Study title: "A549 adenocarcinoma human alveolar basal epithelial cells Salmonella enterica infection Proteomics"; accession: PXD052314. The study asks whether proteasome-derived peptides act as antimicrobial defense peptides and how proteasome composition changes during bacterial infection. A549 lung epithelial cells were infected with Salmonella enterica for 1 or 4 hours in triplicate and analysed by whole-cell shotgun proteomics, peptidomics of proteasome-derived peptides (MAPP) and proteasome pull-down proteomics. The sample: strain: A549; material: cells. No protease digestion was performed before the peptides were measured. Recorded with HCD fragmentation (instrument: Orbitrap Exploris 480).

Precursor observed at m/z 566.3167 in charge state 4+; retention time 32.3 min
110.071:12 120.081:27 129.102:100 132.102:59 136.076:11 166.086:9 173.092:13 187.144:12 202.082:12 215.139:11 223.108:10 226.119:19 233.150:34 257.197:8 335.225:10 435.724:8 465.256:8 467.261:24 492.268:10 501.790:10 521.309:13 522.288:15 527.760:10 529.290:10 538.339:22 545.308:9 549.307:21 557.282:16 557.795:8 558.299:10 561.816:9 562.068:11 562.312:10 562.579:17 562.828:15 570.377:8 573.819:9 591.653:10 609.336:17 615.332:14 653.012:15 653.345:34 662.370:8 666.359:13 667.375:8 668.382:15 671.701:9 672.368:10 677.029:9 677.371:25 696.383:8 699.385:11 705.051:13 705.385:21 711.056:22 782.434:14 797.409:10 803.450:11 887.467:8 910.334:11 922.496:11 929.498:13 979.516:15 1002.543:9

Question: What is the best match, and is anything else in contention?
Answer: KKGQKVGEFSGANKEKLEATI
Match probability: 99%
Next best: nothing close

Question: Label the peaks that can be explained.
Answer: imm. F = 120.081; b(2)++ = 129.102; y(1) = 132.102; AT internal = 173.092; y(2)-H2O = 215.139; y(2) = 233.150; b(2) = 257.197; b(6)++ = 335.225; b(9)++ = 501.790; b(10)++ = 545.308; precursor-H2O++++ = 561.816; precursor-NH3++++ = 562.068; b(5) = 570.377; b(11)++ = 573.819; b(12)++ = 609.336; b(13)++ = 666.359; b(19)+++ = 677.371; b(20)+++ = 711.056; y(15)++ = 797.409; y(7) = 803.450

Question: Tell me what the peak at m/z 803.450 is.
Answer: m/z 803.450 corresponds to y(7), i.e. the last 7 residues (EKLEATI), charge 1+.

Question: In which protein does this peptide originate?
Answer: Thioredoxin (TXN, P10599, Homo sapiens), residues 81 to 101.

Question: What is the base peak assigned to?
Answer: The peak at m/z 129.102 is the ion b(2)++, which here means the first 2 residues (KK), charge 2+.